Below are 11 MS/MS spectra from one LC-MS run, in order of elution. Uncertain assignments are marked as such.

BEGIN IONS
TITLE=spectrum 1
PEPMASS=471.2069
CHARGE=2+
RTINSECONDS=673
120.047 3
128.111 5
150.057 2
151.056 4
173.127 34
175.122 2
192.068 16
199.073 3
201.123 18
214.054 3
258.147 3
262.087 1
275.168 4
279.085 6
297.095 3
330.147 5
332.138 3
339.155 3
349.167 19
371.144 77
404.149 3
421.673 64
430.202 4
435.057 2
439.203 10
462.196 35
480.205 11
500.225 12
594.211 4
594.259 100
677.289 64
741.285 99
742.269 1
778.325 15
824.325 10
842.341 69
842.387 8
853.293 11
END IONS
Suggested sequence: VTM[+15.9949]NMC[+71.0371]R
Confidence in the match: 90%
Other candidates: n/a
Annotation: y1 175.122; y2 349.167; y3 480.205; y4 594.259; y5 741.285; y5++ 371.144; y6 842.341; y6++ 421.673; b2 201.123; b4 462.196; y2-NH3 332.138; y5-CH4SO 677.289; y6-H2O 824.325; b3-H2O 330.147; a2 173.127; prec-CH4SO++ 439.203; internal-M[+15.9949]N 262.087

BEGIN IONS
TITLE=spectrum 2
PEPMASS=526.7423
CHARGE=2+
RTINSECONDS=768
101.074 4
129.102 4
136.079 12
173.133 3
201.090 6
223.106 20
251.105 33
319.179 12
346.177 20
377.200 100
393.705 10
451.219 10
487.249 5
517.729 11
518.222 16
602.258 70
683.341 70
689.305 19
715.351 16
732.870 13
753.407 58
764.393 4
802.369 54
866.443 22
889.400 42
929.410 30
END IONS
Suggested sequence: YSLSGGGTSSH
Confidence in the match: 55%
Other candidates: none of these 45%
Annotation: y7 602.258; y9 802.369; y10 889.400; b2 251.105; b4 451.219; b3-H2O 346.177; a2 223.106; prec-H2O++ 517.729; prec-NH3++ 518.222

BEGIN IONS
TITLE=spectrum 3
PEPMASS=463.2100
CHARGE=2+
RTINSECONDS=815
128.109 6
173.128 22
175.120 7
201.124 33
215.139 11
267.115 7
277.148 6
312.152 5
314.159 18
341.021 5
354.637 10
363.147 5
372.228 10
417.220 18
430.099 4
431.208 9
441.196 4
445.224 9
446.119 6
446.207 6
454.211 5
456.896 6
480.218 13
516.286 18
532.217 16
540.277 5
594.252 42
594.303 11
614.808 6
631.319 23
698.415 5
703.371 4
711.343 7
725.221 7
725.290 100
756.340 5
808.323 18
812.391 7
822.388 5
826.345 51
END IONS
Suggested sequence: VTMNMC[+71.0371]R
Confidence in the match: 90%
Other candidates: n/a
Annotation: y1 175.120; y4 594.252; y5 725.290; y5++ 363.147; y6 826.345; b2 201.124; b4 446.207; y5-NH3++ 354.637; y6-H2O 808.323; b3-H2O 314.159; a2 173.128

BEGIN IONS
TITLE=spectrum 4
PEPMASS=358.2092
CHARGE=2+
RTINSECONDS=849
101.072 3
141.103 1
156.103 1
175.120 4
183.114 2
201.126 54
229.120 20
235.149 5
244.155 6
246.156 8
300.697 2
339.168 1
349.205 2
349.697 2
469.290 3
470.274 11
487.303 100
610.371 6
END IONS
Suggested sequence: DIGAIAR
Confidence in the match: 35%
Other candidates: DLGALAR 35%; none of these 30%
I/L variants: identical fragment masses.
Annotation, taking the likeliest candidate: y1 175.120; y2 246.156; y5 487.303; y5++ 244.155; y6++ 300.697; b2 229.120; y5-NH3 470.274; b4-H2O 339.168; a2 201.126; prec-H2O++ 349.205; prec-NH3++ 349.697

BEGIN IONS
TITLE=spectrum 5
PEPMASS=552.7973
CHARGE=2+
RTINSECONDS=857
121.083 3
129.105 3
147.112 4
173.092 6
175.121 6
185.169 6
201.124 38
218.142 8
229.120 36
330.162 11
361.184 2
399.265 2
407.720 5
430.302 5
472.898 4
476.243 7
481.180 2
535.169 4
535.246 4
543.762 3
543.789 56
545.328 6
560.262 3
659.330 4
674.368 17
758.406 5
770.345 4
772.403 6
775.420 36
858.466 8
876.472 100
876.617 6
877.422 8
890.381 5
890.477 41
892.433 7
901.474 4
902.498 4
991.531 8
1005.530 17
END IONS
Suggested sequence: VETTEDLVAK
Confidence in the match: 90%
Other candidates: n/a
Annotation: y1 147.112; y4 430.302; y5 545.328; y6 674.368; y7 775.420; y8 876.472; b2 229.120; b3 330.162; b5 560.262; y7-NH3 758.406; y8-H2O 858.466; b7-H2O 770.345; a2 201.124; prec-H2O++ 543.789

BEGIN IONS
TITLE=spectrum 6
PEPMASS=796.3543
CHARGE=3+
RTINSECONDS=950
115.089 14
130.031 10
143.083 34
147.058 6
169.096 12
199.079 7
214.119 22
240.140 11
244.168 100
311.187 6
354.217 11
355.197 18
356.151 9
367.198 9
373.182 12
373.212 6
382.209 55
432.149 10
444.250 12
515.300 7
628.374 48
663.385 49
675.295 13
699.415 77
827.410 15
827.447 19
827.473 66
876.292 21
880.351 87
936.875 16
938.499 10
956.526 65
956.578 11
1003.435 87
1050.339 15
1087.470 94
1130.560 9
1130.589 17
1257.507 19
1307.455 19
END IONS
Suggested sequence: AAAPAPEEEM[+15.9949]DEC[+71.0371]EQALAAEPK
Confidence in the match: 90%
Other candidates: n/a
Annotation: y2 244.168; y3 373.212; y4 444.250; y6 628.374; y7 699.415; y8 827.473; y9 956.526; y10 1130.560; y17++ 1003.435; y19++ 1087.470; b2 143.083; b3 214.119; b5 382.209; b12 1257.507; y3-H2O 355.197; y9-H2O 938.499; a2 115.089; a5 354.217; internal-PEE 356.151

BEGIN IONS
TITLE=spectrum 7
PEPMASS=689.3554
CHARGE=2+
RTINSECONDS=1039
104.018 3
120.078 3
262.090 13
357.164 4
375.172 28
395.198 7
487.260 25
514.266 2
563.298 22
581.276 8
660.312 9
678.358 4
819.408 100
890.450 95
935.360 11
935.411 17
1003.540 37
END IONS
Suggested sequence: C[+71.0371]SILAAANPAYGR
Confidence in the match: 90%
Other candidates: n/a
Annotation: y3 395.198; y5 563.298; y8 819.408; y9 890.450; y10 1003.540; b2 262.090; b3 375.172; y6-NH3 660.312; b3-H2O 357.164

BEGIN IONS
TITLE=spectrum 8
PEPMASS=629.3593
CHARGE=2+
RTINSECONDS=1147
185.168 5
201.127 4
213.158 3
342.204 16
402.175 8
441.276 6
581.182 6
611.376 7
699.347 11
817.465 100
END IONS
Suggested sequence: VLEVPPVVYSR
Confidence in the match: 45%
Other candidates: none of these 55%
Annotation: y7 817.465; b2 213.158; b3 342.204; b4 441.276; a2 185.168

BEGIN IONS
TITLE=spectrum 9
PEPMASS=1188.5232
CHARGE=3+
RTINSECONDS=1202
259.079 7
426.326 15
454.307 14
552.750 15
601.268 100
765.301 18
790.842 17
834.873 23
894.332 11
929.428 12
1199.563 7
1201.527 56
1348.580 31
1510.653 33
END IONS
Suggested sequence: LGLGIDEDDPTADDTSAAVTEEM(ox)PPLEGDDDTSR
Confidence in the match: 60%
Other candidates: none of these 40%
Annotation: y7 765.301; y8 894.332; y10++ 552.750; y11 1201.527; y11++ 601.268; y12 1348.580; b5 454.307; b15-H2O 1510.653

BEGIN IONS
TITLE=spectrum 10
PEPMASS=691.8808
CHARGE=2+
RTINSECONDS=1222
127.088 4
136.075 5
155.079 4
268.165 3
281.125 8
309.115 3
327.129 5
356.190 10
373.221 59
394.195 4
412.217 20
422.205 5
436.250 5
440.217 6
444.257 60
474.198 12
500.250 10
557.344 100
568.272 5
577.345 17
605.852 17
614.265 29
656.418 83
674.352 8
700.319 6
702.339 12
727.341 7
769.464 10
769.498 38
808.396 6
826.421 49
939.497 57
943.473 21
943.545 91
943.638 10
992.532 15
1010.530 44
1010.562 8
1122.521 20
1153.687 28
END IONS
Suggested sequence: GDGPIC[+71.0371]LVLAPTR
Confidence in the match: 90%
Other candidates: n/a
Annotation: y3 373.221; y4 444.257; y5 557.344; y6 656.418; y7 769.498; y8 943.545; y10 1153.687; y10++ 577.345; y11++ 605.852; b4 327.129; b5 440.217; b6 614.265; b7 727.341; b8 826.421; b9 939.497; b10 1010.530; y3-NH3 356.190; b4-H2O 309.115; b5-H2O 422.205; b8-H2O 808.396; b10-H2O 992.532; internal-GPI 268.165

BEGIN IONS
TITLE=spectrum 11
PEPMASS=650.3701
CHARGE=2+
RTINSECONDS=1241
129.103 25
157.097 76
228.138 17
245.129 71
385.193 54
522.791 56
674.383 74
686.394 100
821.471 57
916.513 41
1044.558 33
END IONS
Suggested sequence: GVVQELQQAISK
Confidence in the match: 90%
Other candidates: n/a
Annotation: y6 674.383; y8 916.513; y9 1044.558; y9++ 522.791; b2 157.097; a2 129.103

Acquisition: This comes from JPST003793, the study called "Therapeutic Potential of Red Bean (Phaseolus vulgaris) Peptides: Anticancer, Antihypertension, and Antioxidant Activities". organism=Homo sapiens. The study isolated anticancer peptides from a pepsin hydrolysate of germinated red bean protein and identified RB-8 (LIIPATSTKFL) as active against colorectal and cervical cancer cells. Shotgun proteomics compared CaCO2 and SiHa cells treated with RB-8 at its IC50 for 24 h against untreated cells, in triplicate. Cells lysed in 0.5% SDS, acetone-precipitated, reduced (DTT), alkylated (iodoacetamide), trypsin-digested in solution; nanoLC on Acclaim PepMap C18, 30 min 5–55% acetonitrile gradient, Bruker impact II Q-TOF, CaptiveSpray ESI, CID MS/MS. Proteins were subjected to digestion with trypsin.